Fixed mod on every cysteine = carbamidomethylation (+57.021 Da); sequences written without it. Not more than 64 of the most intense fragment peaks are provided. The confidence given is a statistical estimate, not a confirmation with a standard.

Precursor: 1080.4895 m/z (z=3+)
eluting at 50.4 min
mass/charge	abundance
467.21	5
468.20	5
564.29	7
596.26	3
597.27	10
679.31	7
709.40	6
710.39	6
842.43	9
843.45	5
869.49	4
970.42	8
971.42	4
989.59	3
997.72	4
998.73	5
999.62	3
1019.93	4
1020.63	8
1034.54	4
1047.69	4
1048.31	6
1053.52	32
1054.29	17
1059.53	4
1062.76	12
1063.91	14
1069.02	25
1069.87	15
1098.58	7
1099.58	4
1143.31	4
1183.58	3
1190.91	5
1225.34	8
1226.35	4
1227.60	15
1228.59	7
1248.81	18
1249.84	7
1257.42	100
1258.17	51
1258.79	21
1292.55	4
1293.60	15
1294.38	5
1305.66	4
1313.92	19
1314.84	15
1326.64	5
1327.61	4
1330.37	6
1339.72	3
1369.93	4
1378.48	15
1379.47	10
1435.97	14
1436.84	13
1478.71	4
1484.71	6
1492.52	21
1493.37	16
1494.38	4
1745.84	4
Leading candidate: QQLDELPM[Oxidation]MVHGVFNGTVEQQYDCTQR 0.60; or QQLDELPMM[Oxidation]VHGVFNGTVEQQYDCTQR 0.40
Precursor neutral mass: 3238.447 Da
Annotated peaks under the best match: 1257.42 y21(2+), 1492.52 y25(2+), 1313.92 y22(2+), 1378.48 y23(2+), 1227.60 y9, 1435.97 y24(2+), 1062.76 b19-18(2+), 597.27 b5-17, 842.43 y6, 970.42 y7, 1228.59 y9 M+1, 1098.58 y8, 564.29 y4, 679.31 y5, 709.40 b6-18, 1484.71 y12, 468.20 b4-17, 467.21 b4-18, 1326.64 y10, 843.45 y6 M+1, 1019.93 y17(2+), 1099.58 y8 M+1, 1327.61 y10 M+1, 869.49 b15-18(2+), 1745.84 y14, 1183.58 b10-18, 596.26 b5-18

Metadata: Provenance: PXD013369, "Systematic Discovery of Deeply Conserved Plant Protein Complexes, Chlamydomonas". The origin of the sample is Chlamydomonas reinhardtii. Sample details: run type: fraction series; material: whole cells; fraction: 50. Enzymatic digestion was performed using trypsin. The method of fragmentation was CID. Low-resolution MS/MS; allow 0.5 m/z on fragment masses.